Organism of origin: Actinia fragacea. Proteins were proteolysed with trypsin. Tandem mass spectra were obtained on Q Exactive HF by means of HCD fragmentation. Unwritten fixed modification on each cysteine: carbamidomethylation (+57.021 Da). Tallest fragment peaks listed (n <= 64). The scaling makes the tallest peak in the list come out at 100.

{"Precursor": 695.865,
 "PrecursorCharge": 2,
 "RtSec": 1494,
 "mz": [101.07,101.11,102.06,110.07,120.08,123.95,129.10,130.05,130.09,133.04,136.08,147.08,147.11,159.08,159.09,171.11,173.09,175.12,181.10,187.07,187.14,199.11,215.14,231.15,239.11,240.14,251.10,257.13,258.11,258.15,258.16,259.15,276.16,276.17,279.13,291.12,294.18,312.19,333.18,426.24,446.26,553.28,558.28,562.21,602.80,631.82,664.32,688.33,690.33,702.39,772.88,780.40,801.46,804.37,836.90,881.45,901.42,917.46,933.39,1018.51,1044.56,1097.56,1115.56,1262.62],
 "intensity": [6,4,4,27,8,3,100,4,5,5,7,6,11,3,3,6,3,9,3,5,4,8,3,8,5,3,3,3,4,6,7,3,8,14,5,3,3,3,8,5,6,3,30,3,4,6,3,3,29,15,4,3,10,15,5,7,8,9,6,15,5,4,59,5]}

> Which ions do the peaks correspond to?
y1 147.11
y2 276.16
y6 690.33
y7 804.37
y8 917.46
y9 1018.51
y11 1262.62
y11^2 631.82
b2 276.17
y1-H2O 129.10
y1-NH3 130.09
y2-H2O 258.15
b2-H2O 258.16
b2-NH3 259.15
b10-H2O 1097.56
a1 101.11
int PT-CO 171.11
int PT-H2O 181.10
int TI-CO 187.14
int PT 199.11
int TI 215.14
int PTI-H2O 294.18
int PTI 312.19
int PTIN 426.24
imm E 102.06
imm F 120.08

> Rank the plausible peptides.
KFPTINPSTEEK
ID confidence: 99%

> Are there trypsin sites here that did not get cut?
Number missed: 1, directly after K1.

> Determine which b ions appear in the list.
b2.